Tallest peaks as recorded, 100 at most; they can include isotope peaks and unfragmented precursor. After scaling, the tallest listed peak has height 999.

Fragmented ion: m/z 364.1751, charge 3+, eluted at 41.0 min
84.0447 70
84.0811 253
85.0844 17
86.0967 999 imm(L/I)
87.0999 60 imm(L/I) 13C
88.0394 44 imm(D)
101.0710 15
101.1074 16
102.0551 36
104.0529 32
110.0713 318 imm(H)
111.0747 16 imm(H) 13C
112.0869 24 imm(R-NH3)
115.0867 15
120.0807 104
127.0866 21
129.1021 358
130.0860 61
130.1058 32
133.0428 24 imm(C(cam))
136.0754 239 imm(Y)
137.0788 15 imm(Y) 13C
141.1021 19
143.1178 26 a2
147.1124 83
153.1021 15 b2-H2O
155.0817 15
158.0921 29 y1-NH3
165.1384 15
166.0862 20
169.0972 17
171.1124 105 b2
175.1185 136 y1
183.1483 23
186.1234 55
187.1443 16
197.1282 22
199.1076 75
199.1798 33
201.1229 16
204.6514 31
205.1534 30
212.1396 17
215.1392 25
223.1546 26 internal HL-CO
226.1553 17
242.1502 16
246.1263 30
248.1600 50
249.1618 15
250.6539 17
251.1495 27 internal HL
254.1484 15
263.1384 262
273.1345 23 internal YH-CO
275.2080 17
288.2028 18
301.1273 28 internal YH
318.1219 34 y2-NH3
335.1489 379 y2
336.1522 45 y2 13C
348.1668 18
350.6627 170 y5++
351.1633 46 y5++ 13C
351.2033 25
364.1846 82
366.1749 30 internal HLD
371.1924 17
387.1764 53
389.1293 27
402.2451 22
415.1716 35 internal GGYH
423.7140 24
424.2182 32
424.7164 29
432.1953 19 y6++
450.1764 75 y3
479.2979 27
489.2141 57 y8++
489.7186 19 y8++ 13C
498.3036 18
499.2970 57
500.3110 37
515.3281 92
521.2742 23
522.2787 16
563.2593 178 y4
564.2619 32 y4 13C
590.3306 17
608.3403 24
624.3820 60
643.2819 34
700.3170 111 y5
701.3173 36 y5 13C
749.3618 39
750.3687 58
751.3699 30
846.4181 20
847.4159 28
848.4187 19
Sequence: LGGYHLDC[Carbamidomethyl]R
Assignment confidence: 99%
Modifications: carbamidomethylation on C8 | Error: +0.8 ppm | Bonds covered: 8 of 8 | Protein: Guanylate cyclase (MEDL_20073, A0A8S3RGD5)

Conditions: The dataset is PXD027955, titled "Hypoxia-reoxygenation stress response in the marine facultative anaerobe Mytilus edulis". The biological source of the sample is Mytilus edulis. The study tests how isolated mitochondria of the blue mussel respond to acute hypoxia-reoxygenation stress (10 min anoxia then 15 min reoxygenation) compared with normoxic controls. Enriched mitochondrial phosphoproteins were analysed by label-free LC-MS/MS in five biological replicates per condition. Sample details: material: digestive gland mitochondria; extract: phosphoprotein enrichment; treatment: hypoxia-reoxygenation (10 min anoxia, 15 min reoxygenation). Digestion of the proteins employed trypsin. Which instrument? Q Exactive.